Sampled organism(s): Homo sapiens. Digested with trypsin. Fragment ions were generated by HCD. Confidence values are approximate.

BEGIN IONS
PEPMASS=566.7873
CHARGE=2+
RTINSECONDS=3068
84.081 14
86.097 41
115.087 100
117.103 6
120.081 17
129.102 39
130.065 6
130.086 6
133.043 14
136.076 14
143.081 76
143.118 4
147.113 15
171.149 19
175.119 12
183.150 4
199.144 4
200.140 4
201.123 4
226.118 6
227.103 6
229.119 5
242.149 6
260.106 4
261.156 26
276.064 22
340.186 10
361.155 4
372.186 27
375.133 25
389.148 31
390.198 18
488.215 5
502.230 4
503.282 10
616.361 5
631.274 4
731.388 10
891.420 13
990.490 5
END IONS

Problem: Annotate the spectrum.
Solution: 84.081 immonium K-17, 86.097 immonium L/I, 115.087 a1, 129.102 y1-18, 130.086 y1-17, 133.043 immonium C(cam), 143.081 b1, 147.113 y1, 201.123 DL-28 internal, 229.119 DL internal, 242.149 b2, 260.106 VC[+57.0215] internal, 261.156 y2, 276.064 C[+57.0215]D internal, 372.186 y3-18, 375.133 VC[+57.0215]D internal, 389.148 C[+57.0215]DL internal, 390.198 y3, 488.215 VC[+57.0215]DL internal, 502.230 C[+57.0215]DLI internal, 503.282 y4, 616.361 y5, 731.388 y6, 891.420 y7, 990.490 y8

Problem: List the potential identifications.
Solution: [+43.0058]-VVC[+57.0215]DLIENK
Certainty: near certain, 99%
Also possible: none in contention

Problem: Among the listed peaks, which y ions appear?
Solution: y1, y2, y3, y4, y5, y6, y7 and y8.